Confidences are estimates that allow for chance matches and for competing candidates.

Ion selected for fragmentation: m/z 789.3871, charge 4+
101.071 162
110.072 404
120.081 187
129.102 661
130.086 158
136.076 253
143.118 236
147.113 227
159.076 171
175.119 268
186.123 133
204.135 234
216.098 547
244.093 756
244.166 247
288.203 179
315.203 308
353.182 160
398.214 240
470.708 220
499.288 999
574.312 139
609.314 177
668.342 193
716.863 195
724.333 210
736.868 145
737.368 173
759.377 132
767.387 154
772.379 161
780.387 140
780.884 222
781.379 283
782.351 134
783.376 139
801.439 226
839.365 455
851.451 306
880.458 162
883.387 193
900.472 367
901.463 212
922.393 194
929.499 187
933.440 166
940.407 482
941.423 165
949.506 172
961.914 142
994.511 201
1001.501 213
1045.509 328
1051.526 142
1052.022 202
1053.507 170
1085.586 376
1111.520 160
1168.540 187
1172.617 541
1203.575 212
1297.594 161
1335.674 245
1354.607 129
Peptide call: [+57.0215]-RPSPNDDTLDEGVGLVHSSTAAEHIPSPAK
Confidence in the match: uncertain
Neutral mass: 3153.519 Da
Ion assignments: imm(H) at 110.072, y1-H2O+ at 129.102, y1-NH3+ at 130.086, y1+ at 147.113, y3+ at 315.203, internal PSPA at 353.182, b3+ at 398.214, b8++ at 470.708, y5+ at 499.288, b5+ at 609.314, y14++ at 716.863, b6+ at 724.333, b7+ at 839.365, y17++ at 851.451, b8-H2O+ at 922.393, y19++ at 929.499, b8+ at 940.407, y9+ at 949.506, y21++ at 1051.526, y21++ 13C at 1052.022, b9+ at 1053.507, b10+ at 1168.540, b23++ at 1203.575, b12+ at 1354.607

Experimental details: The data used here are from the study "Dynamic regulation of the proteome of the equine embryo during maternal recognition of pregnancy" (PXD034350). Sample species: Equus caballus. Conditions of this sample: material: embryo (conceptus). For digestion, trypsin was used. For these measurements the instrument was Q Exactive HF and fragmentation was done by HCD.